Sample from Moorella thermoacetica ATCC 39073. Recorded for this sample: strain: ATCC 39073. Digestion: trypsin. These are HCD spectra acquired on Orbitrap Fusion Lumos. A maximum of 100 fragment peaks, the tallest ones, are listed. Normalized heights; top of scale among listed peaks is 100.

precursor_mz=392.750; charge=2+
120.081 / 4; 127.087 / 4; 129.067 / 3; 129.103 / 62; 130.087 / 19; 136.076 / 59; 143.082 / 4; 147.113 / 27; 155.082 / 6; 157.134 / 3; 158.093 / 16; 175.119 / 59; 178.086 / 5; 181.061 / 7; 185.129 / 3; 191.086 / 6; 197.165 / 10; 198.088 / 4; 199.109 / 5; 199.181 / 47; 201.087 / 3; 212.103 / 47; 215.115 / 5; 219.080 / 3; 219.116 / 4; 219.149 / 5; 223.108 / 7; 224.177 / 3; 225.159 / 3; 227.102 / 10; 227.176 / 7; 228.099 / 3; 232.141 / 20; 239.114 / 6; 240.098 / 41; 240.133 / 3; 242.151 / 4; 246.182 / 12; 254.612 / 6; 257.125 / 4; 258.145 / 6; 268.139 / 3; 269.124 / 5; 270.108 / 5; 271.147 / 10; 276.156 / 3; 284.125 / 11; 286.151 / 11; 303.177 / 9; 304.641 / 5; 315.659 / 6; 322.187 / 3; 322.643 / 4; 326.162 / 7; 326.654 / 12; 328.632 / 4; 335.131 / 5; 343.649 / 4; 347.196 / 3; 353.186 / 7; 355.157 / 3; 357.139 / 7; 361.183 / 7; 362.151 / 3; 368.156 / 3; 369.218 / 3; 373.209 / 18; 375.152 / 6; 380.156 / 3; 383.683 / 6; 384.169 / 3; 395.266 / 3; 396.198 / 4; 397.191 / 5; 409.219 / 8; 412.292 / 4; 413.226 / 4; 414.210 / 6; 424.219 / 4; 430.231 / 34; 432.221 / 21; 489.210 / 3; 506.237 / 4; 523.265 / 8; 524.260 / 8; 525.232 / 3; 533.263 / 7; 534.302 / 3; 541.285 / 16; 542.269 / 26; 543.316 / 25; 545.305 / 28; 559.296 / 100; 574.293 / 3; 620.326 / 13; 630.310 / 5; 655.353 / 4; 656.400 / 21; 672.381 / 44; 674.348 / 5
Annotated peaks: 147.113 is y1+ +K | 276.156 is y2+ +E | 373.209 is y3+ +P | 430.231 is y4+ +G | 543.316 is y5+ +L | 656.400 is y6+ +L | 412.292 is b4+ | 129.103 is y1-H2O+ | 130.087 is y1-NH3+ | 258.145 is y2-H2O+ | 224.177 is b2-H2O+ | 225.159 is b2-NH3+ | 395.266 is b4-NH3+
Peptide: KLLGPEK, probability 0.90
Mods: none
Formula: C36H65N9O10
Explained intensity: 20%
Cleavages seen: 6 of 6
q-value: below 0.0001
Measured neutral mass: 783.485 Da